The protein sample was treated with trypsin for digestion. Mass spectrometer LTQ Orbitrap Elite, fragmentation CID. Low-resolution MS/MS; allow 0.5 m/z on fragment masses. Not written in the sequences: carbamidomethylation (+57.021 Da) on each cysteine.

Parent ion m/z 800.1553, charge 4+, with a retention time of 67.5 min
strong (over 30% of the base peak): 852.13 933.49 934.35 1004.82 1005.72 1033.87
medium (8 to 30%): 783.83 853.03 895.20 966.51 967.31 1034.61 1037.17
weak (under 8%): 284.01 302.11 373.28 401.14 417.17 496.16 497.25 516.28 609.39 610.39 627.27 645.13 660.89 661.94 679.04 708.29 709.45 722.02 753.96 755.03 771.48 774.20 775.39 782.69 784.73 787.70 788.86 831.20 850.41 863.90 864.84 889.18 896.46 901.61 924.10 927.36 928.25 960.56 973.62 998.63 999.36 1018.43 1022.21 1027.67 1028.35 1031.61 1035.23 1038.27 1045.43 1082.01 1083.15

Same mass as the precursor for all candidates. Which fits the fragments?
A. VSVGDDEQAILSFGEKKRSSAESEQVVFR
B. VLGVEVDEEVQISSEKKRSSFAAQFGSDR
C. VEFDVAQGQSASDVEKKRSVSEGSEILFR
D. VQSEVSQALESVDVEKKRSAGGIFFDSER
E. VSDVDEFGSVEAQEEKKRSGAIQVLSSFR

The peptide is VSDVDEFGSVEAQEEKKRSGAIQVLSSFR (E). Matched b and y fragment ions: 7 for A, 4 for B, 6 for C, 7 for D and 26 for E.

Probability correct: 99%
Assignments: 496.16 is y4; 609.39 is y5; 708.29 is y6; 1082.01 is y19++; 783.83 is y21+++; 852.13 is y23+++; 895.20 is y24+++; 933.49 is y25+++; 966.51 is y26+++; 1004.82 is y27+++; 1033.87 is y28+++; 302.11 is b3; 401.14 is b4; 516.28 is b5; 645.13 is b6; 497.25 is y4 13C; 709.45 is y6 13C